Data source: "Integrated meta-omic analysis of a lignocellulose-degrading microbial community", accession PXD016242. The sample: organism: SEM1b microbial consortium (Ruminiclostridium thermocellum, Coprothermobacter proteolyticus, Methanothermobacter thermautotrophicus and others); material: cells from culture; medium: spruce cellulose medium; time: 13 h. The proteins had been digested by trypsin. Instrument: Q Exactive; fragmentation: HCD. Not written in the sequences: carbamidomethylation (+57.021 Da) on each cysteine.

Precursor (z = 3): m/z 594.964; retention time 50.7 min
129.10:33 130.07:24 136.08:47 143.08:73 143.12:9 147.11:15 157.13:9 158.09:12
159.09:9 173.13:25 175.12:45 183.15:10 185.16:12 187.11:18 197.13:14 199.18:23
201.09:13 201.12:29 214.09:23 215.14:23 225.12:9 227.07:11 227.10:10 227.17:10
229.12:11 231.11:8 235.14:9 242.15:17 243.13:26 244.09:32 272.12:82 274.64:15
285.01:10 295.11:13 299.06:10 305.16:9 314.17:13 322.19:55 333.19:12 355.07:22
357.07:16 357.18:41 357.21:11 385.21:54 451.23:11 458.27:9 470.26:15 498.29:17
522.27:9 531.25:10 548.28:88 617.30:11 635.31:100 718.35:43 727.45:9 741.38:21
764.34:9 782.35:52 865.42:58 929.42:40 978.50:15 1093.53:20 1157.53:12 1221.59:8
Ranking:
1. AAELIQDIFM(ox)SPEFR (prob. 0.99)
Modified residues: oxidation on M10
Molecular formula: C80H123N19O25S
Calculated monoisotopic mass: 1781.8658 Da
Bonds covered: 13 of 14
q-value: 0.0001
Protein: Glycerol-3-phosphate dehydrogenase [NAD(P)+] (gpsA, A3DE75)
Protein positions: 159-173
Residues the ladder does not order: none
Identified fragments: y1 at 175.12; y2 at 322.19; y3 at 451.23; y4 at 548.28; y4++ at 274.64; y5 at 635.31; y6 at 782.35; y7 at 929.42; y9 at 1157.53; b2 at 143.08; b3 at 272.12; b4 at 385.21; b5 at 498.29; b7 at 741.38; y1-NH3 at 158.09; y2-NH3 at 305.16; y4-NH3 at 531.25; y5-H2O at 617.30; y6-CH4SO at 718.35; y6-H2O at 764.34; y7-CH4SO at 865.42; y8-CH4SO at 978.50; y9-CH4SO at 1093.53; y10-CH4SO at 1221.59; a4 at 357.21; LI-CO internal at 199.18; AE internal at 201.09; DI-CO internal at 201.12; EL-CO internal at 215.14; EL-H2O internal at 225.12; PE internal at 227.10; LI internal at 227.17; DI internal at 229.12; IQ internal at 242.15; EL internal at 243.13; QD internal at 244.09; FM(ox) internal at 295.11; AEL internal at 314.17; IQD internal at 357.18; LIQD internal at 470.26